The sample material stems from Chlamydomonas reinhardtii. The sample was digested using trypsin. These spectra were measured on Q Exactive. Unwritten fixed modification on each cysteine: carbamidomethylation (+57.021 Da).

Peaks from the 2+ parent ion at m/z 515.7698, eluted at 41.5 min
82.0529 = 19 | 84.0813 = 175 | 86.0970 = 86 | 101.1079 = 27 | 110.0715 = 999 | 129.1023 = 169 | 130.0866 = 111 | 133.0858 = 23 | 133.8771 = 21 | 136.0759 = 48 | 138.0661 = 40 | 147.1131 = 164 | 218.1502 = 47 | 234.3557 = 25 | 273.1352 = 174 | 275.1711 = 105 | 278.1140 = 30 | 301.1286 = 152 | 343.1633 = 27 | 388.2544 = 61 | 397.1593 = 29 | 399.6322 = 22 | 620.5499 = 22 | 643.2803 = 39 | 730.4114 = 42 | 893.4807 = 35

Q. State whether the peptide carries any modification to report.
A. Negative.

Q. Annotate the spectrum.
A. 84.0813 [immonium K-NH3], 86.0970 [immonium L/I], 101.1079 [immonium K], 110.0715 [immonium H], 129.1023 [y(1)-H2O], 130.0866 [y(1)-NH3], 136.0759 [immonium Y], 147.1131 [y(1)], 218.1502 [y(2)], 273.1352 [a(2)], 275.1711 [y(3)], 278.1140 [internal-YN], 301.1286 [b(2)], 343.1633 [internal-NVE], 388.2544 [y(4)], 397.1593 [b(3)-H2O], 643.2803 [b(5)], 730.4114 [y(7)], 893.4807 [y(8)]

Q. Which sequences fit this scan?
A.
#1 HYNVELGAK	0.99